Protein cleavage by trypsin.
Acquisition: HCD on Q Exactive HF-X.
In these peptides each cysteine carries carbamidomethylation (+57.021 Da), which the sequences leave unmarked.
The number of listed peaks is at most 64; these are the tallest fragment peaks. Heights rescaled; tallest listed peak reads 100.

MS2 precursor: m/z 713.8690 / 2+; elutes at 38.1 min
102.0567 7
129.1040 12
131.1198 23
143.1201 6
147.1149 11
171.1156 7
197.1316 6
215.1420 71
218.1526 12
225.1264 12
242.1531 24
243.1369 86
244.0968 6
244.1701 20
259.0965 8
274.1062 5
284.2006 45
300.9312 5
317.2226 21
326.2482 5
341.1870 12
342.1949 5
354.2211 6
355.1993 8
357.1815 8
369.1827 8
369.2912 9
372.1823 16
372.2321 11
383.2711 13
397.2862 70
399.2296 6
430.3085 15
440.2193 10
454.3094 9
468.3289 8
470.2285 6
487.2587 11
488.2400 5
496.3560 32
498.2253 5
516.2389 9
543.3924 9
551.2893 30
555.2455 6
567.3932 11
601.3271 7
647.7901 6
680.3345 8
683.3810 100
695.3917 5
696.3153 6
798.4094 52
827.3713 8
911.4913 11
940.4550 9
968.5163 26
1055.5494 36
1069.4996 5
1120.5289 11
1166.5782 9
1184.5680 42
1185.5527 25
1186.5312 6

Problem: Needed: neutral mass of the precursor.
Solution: 1425.723 Da, where the mass equals 2 times (m/z − 1.00728).

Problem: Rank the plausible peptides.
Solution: LEESGIDPVDQPK
Match probability: 0.99

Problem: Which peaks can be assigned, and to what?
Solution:
683.38 → y6
243.14 → b2
215.14 → a2
798.41 → y7
1055.55 → y10
968.52 → y9
244.17 → y2
372.18 → b3
225.13 → b2-H2O
129.10 → y1-H2O
147.11 → y1
487.26 → y4
372.23 → y3
911.49 → y8
440.22 → int PVDQ
1166.58 → y11-H2O
516.24 → b5
259.10 → int EE
355.20 → y3-NH3
171.12 → int GI
102.06 → imm(E)
470.23 → y4-NH3
354.22 → y3-H2O
244.10 → int DQ
143.12 → int GI-CO
197.13 → int PV
488.24 → a5
274.11 → int ESG
342.19 → y6++
498.23 → b5-H2O

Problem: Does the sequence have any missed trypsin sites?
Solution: No missed sites.

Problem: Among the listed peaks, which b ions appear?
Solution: b2, b3 and b5.